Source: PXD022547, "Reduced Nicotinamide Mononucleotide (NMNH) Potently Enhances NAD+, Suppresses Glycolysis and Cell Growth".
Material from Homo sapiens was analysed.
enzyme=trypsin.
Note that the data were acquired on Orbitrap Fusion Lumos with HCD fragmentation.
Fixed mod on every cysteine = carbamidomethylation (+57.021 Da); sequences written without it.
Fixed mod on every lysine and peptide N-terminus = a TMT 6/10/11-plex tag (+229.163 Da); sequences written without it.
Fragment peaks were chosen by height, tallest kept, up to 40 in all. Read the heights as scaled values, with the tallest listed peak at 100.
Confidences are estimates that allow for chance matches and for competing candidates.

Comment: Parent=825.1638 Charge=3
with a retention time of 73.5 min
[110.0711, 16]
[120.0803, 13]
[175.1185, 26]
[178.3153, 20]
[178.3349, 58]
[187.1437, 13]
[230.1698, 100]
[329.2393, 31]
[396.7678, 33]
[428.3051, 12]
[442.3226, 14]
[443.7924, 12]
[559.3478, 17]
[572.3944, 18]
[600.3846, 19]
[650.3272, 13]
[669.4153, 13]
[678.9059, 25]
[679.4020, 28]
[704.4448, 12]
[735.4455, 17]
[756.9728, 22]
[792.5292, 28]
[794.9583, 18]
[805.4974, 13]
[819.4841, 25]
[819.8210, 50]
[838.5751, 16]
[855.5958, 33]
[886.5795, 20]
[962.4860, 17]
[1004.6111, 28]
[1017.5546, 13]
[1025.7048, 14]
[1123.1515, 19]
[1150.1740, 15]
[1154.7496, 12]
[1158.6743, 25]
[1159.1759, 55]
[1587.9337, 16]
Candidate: GIEKPPFELPDFIKR [strong]
Formula: C109[13C]12H192N23[15N]3O28; Monoisotopic mass: 2472.4713 Da; Error: -0.7 ppm; Bonds covered: 5 of 14; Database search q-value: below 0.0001; Protein match: Splicing factor 3B subunit 2 (SF3B2, Q13435); Protein positions: 516-530; Precursor neutral mass: 2472.470 Da; Residues whose order the peaks leave open: G1-K4, P5-E8, P10-D11, F12-K14
What each peak is: 120.08 = immonium F, 175.12 = y1, 230.17 = cleaved tag, 396.77 = y4 2+, 443.79 = b4 2+, 559.35 = y7 2+, 678.91 = b8 2+, 679.40 = b8 2+ iso1, 735.45 = b9 2+, 792.53 = y4, 819.48 = prec-NH3 3+, 819.82 = prec-NH3 3+ iso1, 886.58 = b4, 1004.61 = y6, 1150.17 = b14 2+, 1587.93 = y11
Another precursor seems to contribute: VLTSGCDSSALEGLPLIKR (3+, m/z 825.47): 442.32 = b2, 855.60 = y5, 962.49 = b7, 1025.70 = y7, 1154.75 = y8